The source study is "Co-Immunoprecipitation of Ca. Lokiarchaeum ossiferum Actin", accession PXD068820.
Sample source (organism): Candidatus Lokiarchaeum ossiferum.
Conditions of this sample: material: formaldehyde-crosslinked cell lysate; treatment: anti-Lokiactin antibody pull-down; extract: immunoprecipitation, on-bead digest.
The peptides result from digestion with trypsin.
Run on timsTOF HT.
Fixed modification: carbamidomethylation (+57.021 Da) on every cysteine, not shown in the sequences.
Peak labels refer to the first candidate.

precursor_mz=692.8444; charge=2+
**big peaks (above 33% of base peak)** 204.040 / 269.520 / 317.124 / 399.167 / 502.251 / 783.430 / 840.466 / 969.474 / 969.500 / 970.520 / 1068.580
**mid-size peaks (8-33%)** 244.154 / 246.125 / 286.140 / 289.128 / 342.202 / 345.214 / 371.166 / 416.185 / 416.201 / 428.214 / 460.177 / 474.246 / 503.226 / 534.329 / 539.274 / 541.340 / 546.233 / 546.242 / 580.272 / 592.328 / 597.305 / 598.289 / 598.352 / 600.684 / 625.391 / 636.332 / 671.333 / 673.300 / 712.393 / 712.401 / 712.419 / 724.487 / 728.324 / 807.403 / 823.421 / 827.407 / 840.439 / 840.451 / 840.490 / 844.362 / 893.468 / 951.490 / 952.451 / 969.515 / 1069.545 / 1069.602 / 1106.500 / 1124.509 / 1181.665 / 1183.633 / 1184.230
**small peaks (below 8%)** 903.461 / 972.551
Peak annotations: 345.214 y3, 541.340 y5, 598.352 y6, 712.401 y7, 783.430 y8, 840.451 y9, 969.500 y10, 1068.580 y11, 1181.665 y12, 204.040 b1, 317.124 b2, 416.201 b3, 673.300 b6, 844.362 b8, 823.421 y9-NH3, 951.490 y10-H2O, 1124.509 b11-NH3, 289.128 a2, 286.140 internal VEG, 342.202 internal LVE
Ranked matches: {"[Carbamyl]-CLVEGANGPVTPK": "90%"}
Elemental formula: C58H97N17O20S | Calculated monoisotopic mass: 1383.6817 Da | Precursor mass error: -5.3 ppm | Explained intensity: 37% | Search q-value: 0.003 | Species: Candidatus Lokiarchaeum | Residues whose order the peaks leave open: P9-V10, T11-K13